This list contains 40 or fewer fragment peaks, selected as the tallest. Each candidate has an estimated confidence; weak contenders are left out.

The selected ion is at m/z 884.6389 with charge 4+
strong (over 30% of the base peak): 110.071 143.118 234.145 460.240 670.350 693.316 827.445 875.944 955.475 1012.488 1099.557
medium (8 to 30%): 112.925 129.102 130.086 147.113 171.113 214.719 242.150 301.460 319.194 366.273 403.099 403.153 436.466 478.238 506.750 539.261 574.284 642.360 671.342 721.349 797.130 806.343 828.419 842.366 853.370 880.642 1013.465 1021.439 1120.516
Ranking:
- GLAEGDHGFHVHQFGDNTQGC[Carbamidomethyl]TSAGPHFNPESK - 0.90
Modifications: carbamidomethylation on C21 | Chemical formula: C151H215N47O51S | Theoretical neutral mass: 3534.5396 Da | Mass error: -3.7 ppm | From protein: Superoxide dismutase [Cu-Zn] (SOD1, P04178) | Position in protein: 37-69
Labelled peaks:
| m/z | ion |
|---|---|
| 110.071 | imm(H) |
| 129.102 | y1-H2O |
| 130.086 | y1-NH3 |
| 143.118 | a2 |
| 147.113 | y1 |
| 171.113 | b2 |
| 234.145 | y2 |
| 242.150 | b3 |
| 460.240 | y4 |
| 478.238 | y8²⁺ |
| 506.750 | y9²⁺ |
| 574.284 | y5 |
| 693.316 | b13²⁺ |
| 721.349 | y6 |
| 955.475 | y8 |
| 1012.488 | y9 |
| 1021.439 | b10 |
| 1120.516 | b11 |

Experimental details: Sample species: Sus scrofa domesticus. The peptides result from digestion with trypsin. Fragmentation was carried out by HCD, with Q Exactive HF as the instrument.